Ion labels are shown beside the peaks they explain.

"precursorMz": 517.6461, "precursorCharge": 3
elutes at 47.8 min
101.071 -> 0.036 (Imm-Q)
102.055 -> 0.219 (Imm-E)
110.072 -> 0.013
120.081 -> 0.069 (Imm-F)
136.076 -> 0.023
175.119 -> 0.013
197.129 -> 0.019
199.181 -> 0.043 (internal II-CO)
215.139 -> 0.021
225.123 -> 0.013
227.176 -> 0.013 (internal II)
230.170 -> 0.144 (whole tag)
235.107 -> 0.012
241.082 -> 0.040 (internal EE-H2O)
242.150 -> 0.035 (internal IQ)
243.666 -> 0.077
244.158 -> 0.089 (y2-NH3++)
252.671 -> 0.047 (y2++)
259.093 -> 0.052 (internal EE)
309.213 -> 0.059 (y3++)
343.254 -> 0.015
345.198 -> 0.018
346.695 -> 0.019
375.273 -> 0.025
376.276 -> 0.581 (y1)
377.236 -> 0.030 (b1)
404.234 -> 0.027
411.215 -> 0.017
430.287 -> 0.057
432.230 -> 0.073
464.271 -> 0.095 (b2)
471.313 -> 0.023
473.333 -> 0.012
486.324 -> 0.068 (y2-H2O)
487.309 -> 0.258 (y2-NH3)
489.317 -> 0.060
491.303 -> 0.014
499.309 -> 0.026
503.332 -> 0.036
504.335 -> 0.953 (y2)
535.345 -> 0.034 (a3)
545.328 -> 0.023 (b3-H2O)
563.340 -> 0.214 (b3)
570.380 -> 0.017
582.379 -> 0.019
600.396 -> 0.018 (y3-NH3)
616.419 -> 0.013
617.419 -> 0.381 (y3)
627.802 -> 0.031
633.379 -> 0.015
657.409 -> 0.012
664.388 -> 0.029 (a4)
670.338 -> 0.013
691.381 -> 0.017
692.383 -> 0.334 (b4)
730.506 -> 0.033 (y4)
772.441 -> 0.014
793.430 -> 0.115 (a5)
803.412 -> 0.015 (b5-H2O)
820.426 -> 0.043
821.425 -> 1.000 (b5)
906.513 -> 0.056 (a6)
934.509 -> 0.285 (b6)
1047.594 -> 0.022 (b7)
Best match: (tmt)-FSVEEIIQK(tmt) (very high)
Modifications: a TMT 6/10/11-plex tag on the N-terminus and a TMT 6/10/11-plex tag on K9; Chemical formula: C66[13C]8H121N13[15N]2O20; Monoisotopic mass: 1549.9121 Da; Precursor mass error: +2.8 ppm; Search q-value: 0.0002; Source protein: Latexin (Lxn, Q64361); Residues: 57-65; Taxon: Rattus norvegicus; Precursor neutral mass: 1549.916 Da

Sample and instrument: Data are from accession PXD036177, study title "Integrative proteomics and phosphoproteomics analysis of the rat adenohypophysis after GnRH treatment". Species: Rattus norvegicus. Recorded for this sample: material: adenohypophysis; multiplexed conditions: negative control and GnRH (gonadorelin) treated. Peptides were generated by digestion with trypsin. Fragmentation: HCD; instrument: Q Exactive HF.